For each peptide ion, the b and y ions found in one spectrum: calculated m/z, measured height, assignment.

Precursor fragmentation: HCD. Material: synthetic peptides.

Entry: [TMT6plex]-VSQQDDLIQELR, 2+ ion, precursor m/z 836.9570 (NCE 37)
175.119 = 0.67 = y1, 288.203 = 0.79 = y2, 329.239 = 0.67 = b1, 416.271 = 0.27 = b2,
417.246 = 0.10 = y3, 544.329 = 0.23 = b3, 545.304 = 0.15 = y4, 658.388 = 0.10 = y5,
672.388 = 0.14 = b4, 771.472 = 0.91 = y6, 787.415 = 0.33 = b5, 886.499 = 0.55 = y7,
902.442 = 1.00 = b6, 1001.526 = 0.12 = y8, 1015.526 = 0.51 = b7, 1128.610 = 0.24 = b8,
1129.585 = 0.17 = y9, 1256.668 = 0.09 = b9, 1257.643 = 0.09 = y10, 1344.675 = 0.46 = y11,
1385.711 = 0.09 = b10

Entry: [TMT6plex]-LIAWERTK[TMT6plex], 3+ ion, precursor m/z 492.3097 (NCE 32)
239.165 = 0.07 = y2^2, 317.216 = 0.63 = y3^2, 343.254 = 0.26 = b1, 376.276 = 0.74 = y1,
381.737 = 0.07 = y4^2, 456.338 = 0.38 = b2, 474.777 = 0.08 = y5^2, 477.323 = 1.00 = y2,
499.803 = 0.40 = b6^2, 510.295 = 0.15 = y6^2, 527.375 = 0.95 = b3, 566.837 = 0.49 = y7^2,
633.424 = 0.08 = y3, 713.455 = 0.49 = b4, 842.497 = 0.31 = b5

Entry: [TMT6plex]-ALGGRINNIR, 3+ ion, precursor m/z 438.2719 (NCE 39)
175.119 = 1.00 = y1, 288.203 = 0.15 = y2, 301.207 = 0.45 = b1, 315.190 = 0.01 = y5^2,
342.721 = 0.29 = b5^2, 399.263 = 0.04 = b6^2, 402.246 = 0.18 = y3, 414.291 = 0.29 = b2,
421.751 = 0.02 = y7^2, 450.262 = 0.11 = y8^2, 456.285 = 0.37 = b7^2, 471.313 = 0.24 = b3,
506.804 = 0.17 = y9^2, 513.306 = 0.84 = b8^2, 516.289 = 0.51 = y4, 528.334 = 0.18 = b4,
569.848 = 0.14 = b9^2, 629.373 = 0.26 = y5, 842.495 = 0.01 = y7

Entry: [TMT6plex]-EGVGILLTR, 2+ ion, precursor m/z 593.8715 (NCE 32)
175.119 = 0.90 = y1, 276.167 = 0.09 = y2, 359.213 = 0.45 = b1, 389.251 = 0.08 = y3,
416.234 = 0.16 = b2, 502.335 = 0.09 = y4, 515.303 = 0.28 = b3, 572.324 = 0.44 = b4,
615.419 = 0.04 = y5, 672.440 = 0.30 = y6, 685.408 = 0.97 = b5, 771.509 = 0.10 = y7,
798.492 = 1.00 = b6, 828.530 = 0.60 = y8, 911.576 = 0.47 = b7, 1012.624 = 0.30 = b8

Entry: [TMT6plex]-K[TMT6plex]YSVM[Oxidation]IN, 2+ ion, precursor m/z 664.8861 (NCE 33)
133.061 = 0.10 = y1, 246.145 = 0.08 = y2, 393.180 = 0.04 = y3, 468.800 = 0.50 = b4^2,
542.317 = 1.00 = b5^2, 587.428 = 0.06 = b1, 598.859 = 0.26 = b6^2, 750.491 = 0.03 = b2,
837.523 = 0.06 = b3, 936.592 = 0.08 = b4, 1083.627 = 0.03 = b5

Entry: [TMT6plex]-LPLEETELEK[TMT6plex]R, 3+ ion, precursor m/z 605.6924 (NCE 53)
175.119 = 0.63 = y1, 266.692 = 0.16 = y2^2, 343.254 = 1.00 = b1, 387.755 = 0.04 = y4^2,
440.307 = 0.12 = b2, 502.801 = 0.02 = y6^2, 532.377 = 0.09 = y2, 553.391 = 0.16 = b3,
661.419 = 0.01 = y3, 682.434 = 0.10 = b4, 774.503 = 0.02 = y4, 811.476 = 0.03 = b5,
1004.594 = 0.01 = y6, 1133.636 = 0.01 = y7, 1262.679 = 0.01 = y8

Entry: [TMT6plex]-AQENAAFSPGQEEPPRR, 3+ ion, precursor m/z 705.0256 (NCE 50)
175.119 = 0.63 = y1, 214.640 = 0.04 = y3^2, 263.166 = 0.13 = y4^2, 301.207 = 0.49 = b1,
428.273 = 0.07 = y3, 429.266 = 0.56 = b2, 525.326 = 0.12 = y4, 558.308 = 0.62 = b3,
672.351 = 1.00 = b4, 743.389 = 0.52 = b5, 814.426 = 0.23 = b6, 911.469 = 0.01 = y7,
961.494 = 0.03 = b7, 968.491 = 0.01 = y8, 1048.526 = 0.03 = b8

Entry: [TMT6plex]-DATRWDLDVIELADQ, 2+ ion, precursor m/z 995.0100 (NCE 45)
147.076 = 0.21 = y1, 262.103 = 0.08 = y2, 345.197 = 0.22 = b1, 416.234 = 0.11 = b2,
517.282 = 0.10 = b3, 544.290 = 0.05 = b7^2, 601.804 = 1.00 = b8^2, 651.338 = 0.10 = b9^2,
673.383 = 0.06 = b4, 707.880 = 0.07 = b10^2, 772.401 = 0.04 = b11^2, 974.489 = 0.15 = b6,
1202.600 = 0.20 = b8